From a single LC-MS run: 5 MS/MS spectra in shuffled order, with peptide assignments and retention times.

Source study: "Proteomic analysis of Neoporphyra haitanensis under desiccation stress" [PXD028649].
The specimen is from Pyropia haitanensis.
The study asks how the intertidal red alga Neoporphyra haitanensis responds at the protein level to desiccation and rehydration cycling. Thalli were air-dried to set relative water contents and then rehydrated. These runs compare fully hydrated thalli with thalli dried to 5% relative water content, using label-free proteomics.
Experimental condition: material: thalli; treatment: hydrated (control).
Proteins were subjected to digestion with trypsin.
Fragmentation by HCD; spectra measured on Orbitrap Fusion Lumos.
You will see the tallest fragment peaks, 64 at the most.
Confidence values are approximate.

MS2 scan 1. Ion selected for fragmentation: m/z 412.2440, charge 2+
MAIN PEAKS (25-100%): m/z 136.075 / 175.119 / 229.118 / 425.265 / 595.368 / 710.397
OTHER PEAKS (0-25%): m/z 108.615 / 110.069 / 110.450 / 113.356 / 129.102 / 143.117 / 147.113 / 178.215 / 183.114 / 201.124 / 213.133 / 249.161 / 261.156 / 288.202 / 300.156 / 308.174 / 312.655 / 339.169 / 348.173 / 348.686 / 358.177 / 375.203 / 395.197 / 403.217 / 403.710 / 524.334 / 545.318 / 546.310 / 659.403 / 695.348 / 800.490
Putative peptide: IDAVHLR
Chance of being right: 99%
Interpreted peaks:
710.397 → y6
595.368 → y5
425.265 → y3
175.119 → y1
229.118 → b2
524.334 → y4
288.202 → y2
201.124 → a2
300.156 → b3
308.174 → AVH internal
110.069 → H immonium
tR = 13.9 min

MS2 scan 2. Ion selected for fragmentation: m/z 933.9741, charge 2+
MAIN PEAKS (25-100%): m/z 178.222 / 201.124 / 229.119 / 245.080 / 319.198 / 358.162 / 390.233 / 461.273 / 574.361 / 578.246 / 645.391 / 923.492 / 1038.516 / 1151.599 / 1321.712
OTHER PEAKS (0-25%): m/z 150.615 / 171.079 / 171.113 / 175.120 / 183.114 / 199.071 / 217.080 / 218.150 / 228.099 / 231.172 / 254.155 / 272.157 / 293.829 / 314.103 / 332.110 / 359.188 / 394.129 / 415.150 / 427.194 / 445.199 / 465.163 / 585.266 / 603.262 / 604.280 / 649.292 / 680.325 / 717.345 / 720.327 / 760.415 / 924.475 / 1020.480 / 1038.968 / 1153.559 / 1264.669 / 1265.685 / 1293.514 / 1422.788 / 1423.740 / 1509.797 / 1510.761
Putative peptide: LDESTGLIDYDALAATAK
Chance of being right: 99%
Interpreted peaks:
1038.516 → y10
1151.599 → y11
229.119 → b2
1321.712 → y13
461.273 → y5
923.492 → y9
574.361 → y6
201.124 → a2
358.162 → b3
390.233 → y4
319.198 → y3
645.391 → y7
245.080 → DE internal
760.415 → y8
218.150 → y2
332.110 → DES internal
1264.669 → y12
465.163 → DYDA internal
199.071 → ES-H2O internal
1509.797 → y15
1020.480 → y10-H2O
445.199 → b4
603.262 → b6
217.080 → ES internal
171.113 → GL internal
tR = 48.3 min

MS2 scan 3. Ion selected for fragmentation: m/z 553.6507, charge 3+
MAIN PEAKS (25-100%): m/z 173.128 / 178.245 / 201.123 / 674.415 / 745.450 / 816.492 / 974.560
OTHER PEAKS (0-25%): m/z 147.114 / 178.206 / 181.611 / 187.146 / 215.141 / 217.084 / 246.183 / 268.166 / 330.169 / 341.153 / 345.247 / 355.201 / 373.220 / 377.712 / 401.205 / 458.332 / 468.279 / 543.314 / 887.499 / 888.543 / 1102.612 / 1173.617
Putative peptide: SLATLAQSAAASELVVK
Chance of being right: 99%
Interpreted peaks:
173.128 → y3++
816.492 → y8
745.450 → y7
674.415 → y6
201.123 → b2
974.560 → y10
468.279 → b5-H2O
355.201 → b4-H2O
246.183 → y2
147.114 → y1
373.220 → y7++
401.205 → ASEL internal
330.169 → SEL internal
345.247 → y3
458.332 → y4
215.141 → TL internal
1102.612 → y11
217.084 → SE internal
187.146 → TL-CO internal
tR = 51.3 min

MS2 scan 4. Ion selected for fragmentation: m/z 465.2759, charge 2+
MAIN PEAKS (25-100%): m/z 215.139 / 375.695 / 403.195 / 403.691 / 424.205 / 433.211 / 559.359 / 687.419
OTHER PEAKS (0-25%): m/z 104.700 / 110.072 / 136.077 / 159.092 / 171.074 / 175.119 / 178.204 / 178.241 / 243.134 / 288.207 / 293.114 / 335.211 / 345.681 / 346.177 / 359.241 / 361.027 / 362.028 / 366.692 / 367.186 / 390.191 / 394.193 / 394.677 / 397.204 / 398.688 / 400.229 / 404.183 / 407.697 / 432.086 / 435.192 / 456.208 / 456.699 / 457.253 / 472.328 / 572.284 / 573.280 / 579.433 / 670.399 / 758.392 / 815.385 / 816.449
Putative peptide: LEQSLALR
Chance of being right: 99%
Interpreted peaks:
687.419 → y6
215.139 → a2
559.359 → y5
816.449 → y7
175.119 → y1
359.241 → y3
243.134 → b2
670.399 → y6-NH3
288.207 → y2
472.328 → y4
335.211 → y6-H2O++
tR = 21.7 min

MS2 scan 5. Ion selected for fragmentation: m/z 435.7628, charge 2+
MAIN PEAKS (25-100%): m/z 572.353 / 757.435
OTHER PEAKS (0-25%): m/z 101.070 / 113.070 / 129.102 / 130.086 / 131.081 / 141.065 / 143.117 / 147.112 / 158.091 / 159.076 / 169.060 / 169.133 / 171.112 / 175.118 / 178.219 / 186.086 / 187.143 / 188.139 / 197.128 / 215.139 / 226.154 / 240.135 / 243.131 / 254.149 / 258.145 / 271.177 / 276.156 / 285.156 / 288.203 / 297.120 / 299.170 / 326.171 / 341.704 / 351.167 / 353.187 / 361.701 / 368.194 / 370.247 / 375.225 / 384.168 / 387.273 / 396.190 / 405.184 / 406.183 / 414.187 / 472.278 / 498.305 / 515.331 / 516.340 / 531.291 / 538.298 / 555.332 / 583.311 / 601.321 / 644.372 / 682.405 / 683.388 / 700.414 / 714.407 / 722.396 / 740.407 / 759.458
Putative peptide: IGQGQVIR
Chance of being right: 99%
Interpreted peaks:
757.435 → y7
572.353 → y5
700.414 → y6
740.407 → y7-NH3
175.118 → y1
288.203 → y2
387.273 → y3
583.311 → b6
101.070 → Q immonium
683.388 → y6-NH3
171.112 → b2
186.086 → GQ internal
515.331 → y4
143.117 → a2
271.177 → a3
285.156 → GQV internal
555.332 → y5-NH3
158.091 → y1-NH3
299.170 → b3
498.305 → y4-NH3
370.247 → y3-NH3
tR = 11.3 min